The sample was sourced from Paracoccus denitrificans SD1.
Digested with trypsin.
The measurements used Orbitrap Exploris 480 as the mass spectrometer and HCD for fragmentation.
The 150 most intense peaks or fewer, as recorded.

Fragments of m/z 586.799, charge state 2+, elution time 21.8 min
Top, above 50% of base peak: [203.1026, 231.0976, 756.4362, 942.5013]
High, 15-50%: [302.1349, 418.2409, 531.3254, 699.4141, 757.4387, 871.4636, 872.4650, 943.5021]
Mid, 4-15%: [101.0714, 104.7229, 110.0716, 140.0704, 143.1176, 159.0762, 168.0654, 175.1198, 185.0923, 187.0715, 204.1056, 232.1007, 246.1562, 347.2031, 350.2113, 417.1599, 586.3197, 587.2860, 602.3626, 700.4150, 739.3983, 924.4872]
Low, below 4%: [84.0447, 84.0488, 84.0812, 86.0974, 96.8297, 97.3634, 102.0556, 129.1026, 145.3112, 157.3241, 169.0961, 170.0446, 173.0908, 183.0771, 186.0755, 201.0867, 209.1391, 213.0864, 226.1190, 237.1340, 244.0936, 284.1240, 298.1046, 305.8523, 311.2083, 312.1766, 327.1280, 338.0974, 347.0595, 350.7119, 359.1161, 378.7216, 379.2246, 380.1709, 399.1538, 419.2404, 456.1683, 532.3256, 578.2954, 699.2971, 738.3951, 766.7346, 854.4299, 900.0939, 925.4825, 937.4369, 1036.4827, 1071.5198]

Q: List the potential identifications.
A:
- TEADGPALATAR	99%

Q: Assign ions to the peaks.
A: E-H2O immonium (84.04), L/I immonium (86.10), E immonium (102.06), int AD-CO (159.08), int PA (169.10), int AT (173.09), y1 (175.12), int EA-H2O (183.08), int AD (187.07), int EA (201.09), a2 (203.10), a2 isotope (204.11), b2-H2O (213.09), int GPA (226.12), b2 (231.10), b2 isotope (232.10), int ADG (244.09), y2 (246.16), b3-H2O (284.12), b3 (302.13), y3 (347.20), y7^2 (350.21), y7^2 isotope (350.71), y8^2 (378.72), y8^2 isotope (379.22), b4-H2O (399.15), b4 (417.16), y4 (418.24), y4 isotope (419.24), b5-H2O (456.17), y5 (531.33), y5 isotope (532.33), y6 (602.36), y7 (699.41), y7 isotope (700.42), y8 (756.44), y8 isotope (757.44), y9-NH3 (854.43), y9 (871.46), y9 isotope (872.47), y10-H2O (924.49), y10-H2O isotope (925.48), y10 (942.50), y10 isotope (943.50)

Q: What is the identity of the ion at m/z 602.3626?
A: The ion at m/z 602.3626 is y6, corresponding to the last 6 residues (ALATAR), charge 1+.

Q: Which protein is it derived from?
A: Alpha-2-macroglobulin domain protein (Pden_2364, A1B4L0), residues 691 to 702.